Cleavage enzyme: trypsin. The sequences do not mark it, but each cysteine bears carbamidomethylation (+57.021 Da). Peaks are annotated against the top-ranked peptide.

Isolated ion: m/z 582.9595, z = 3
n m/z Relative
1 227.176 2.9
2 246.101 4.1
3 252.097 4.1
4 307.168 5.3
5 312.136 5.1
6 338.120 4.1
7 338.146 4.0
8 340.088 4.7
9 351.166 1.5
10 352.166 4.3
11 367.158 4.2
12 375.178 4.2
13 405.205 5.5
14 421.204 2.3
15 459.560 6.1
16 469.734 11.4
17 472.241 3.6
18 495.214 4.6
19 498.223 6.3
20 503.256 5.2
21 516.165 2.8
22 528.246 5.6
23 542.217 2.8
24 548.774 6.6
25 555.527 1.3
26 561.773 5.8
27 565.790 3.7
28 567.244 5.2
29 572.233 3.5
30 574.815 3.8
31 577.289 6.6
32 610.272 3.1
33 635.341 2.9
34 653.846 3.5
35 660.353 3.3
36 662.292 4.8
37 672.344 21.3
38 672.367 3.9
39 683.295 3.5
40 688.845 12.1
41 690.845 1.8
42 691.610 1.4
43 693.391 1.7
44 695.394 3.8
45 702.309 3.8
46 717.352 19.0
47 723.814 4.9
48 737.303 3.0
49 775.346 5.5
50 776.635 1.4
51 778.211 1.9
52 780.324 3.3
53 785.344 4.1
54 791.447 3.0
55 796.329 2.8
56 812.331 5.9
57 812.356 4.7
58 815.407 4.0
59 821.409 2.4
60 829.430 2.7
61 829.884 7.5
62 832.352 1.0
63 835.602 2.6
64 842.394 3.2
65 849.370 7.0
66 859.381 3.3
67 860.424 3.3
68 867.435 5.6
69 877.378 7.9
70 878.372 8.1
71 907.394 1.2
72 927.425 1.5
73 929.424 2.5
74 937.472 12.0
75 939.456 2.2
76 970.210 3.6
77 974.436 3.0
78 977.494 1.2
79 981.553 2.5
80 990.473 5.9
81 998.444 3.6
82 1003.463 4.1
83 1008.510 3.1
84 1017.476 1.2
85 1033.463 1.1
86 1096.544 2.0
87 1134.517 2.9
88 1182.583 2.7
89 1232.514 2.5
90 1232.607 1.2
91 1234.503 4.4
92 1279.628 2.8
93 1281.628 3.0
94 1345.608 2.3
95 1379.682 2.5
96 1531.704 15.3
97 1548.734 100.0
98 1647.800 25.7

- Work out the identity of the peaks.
  672.367 y6, 405.205 y7++, 937.472 y9, 1008.510 y10, 1182.583 y12, 1279.628 y13, 688.845 y14++, 717.352 y15++, 1548.734 y16, 1647.800 y17, 1531.704 y16-NH3, 815.407 y17-H2O++, 577.289 prec-NH3+++

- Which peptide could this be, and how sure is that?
  #1 VVDGPPSSAAGHPEEIGK - very strong, 99%

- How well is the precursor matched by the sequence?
  Calculated m/z: 582.9601; error: -1.0 ppm.